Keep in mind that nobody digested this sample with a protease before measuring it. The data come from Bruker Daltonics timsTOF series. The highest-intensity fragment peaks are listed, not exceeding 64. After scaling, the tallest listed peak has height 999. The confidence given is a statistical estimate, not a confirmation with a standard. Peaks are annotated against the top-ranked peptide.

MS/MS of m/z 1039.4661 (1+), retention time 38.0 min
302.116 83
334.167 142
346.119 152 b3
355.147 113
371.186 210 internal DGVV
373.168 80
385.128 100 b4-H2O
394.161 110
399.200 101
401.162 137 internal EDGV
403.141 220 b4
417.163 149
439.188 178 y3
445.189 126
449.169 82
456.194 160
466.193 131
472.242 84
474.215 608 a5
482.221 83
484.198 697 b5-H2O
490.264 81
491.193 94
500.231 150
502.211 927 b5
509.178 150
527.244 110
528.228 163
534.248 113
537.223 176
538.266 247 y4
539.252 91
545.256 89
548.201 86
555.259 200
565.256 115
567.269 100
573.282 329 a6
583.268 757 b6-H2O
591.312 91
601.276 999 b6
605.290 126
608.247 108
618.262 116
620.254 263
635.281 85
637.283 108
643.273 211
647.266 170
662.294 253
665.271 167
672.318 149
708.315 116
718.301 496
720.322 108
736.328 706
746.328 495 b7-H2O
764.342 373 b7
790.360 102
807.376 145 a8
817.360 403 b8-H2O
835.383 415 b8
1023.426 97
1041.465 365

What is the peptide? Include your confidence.
TEDGVVYAW
Reliability: 99%

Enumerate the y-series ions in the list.
y3 and y4.

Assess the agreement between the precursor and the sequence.
The calculated m/z comes out at 1039.4731, for an error of -6.7 ppm.